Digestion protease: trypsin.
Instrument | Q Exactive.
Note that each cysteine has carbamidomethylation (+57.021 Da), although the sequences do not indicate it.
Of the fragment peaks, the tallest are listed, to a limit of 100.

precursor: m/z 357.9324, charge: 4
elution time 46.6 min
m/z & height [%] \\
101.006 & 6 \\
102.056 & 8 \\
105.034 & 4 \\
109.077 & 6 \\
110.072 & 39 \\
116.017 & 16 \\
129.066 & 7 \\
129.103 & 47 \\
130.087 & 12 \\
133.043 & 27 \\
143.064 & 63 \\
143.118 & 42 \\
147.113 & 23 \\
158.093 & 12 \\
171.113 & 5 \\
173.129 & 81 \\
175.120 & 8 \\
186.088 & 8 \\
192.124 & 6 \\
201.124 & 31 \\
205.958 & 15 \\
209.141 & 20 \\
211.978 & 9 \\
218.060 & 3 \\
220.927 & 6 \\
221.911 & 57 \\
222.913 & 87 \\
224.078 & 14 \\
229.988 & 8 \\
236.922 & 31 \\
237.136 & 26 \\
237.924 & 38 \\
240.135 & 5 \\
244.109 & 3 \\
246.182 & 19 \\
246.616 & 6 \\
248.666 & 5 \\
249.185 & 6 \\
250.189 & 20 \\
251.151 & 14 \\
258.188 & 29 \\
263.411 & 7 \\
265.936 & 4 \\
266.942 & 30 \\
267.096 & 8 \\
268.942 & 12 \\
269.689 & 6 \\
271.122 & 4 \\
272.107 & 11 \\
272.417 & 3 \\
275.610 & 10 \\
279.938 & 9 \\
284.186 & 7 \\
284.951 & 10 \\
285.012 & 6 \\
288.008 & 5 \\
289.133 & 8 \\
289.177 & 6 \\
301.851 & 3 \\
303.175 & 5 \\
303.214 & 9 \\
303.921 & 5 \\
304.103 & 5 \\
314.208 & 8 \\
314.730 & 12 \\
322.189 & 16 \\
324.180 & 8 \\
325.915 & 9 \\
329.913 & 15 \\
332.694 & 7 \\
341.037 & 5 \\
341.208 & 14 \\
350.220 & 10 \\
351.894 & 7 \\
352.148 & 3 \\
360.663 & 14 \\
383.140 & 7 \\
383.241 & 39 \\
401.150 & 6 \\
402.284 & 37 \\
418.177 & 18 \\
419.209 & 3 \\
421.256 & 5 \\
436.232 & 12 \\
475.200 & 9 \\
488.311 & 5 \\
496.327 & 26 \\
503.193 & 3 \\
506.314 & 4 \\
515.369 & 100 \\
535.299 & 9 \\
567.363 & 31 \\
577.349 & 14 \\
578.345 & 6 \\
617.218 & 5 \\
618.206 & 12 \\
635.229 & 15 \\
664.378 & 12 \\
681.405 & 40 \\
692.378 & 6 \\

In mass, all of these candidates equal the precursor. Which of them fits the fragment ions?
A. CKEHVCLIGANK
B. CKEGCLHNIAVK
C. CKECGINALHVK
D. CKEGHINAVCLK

CKECGINALHVK, choice C.

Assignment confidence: secure, 99%
Peak identities:
m/z 102.056: imm E
m/z 110.072: imm H
m/z 129.103: y1-18
m/z 130.087: y1-17
m/z 133.043: a1
m/z 147.113: y1
m/z 192.124: y3(2+)
m/z 246.182: y2
m/z 248.666: y4(2+)
m/z 271.122: b2-18
m/z 272.107: b2-17
m/z 284.186: y5(2+)
m/z 289.133: b2
m/z 322.189: int(ALH)
m/z 332.694: y6-17(2+)
m/z 341.208: y6(2+)
m/z 350.220: int(LHV)
m/z 383.241: y3
m/z 401.150: b3-17
m/z 418.177: b3
m/z 421.256: int(ALHV)
m/z 436.232: int(NALH)
m/z 475.200: int(KECG)
m/z 496.327: y4
m/z 567.363: y5
m/z 617.218: b5-18
m/z 618.206: b5-17
m/z 635.229: b5
m/z 664.378: y6-17
m/z 681.405: y6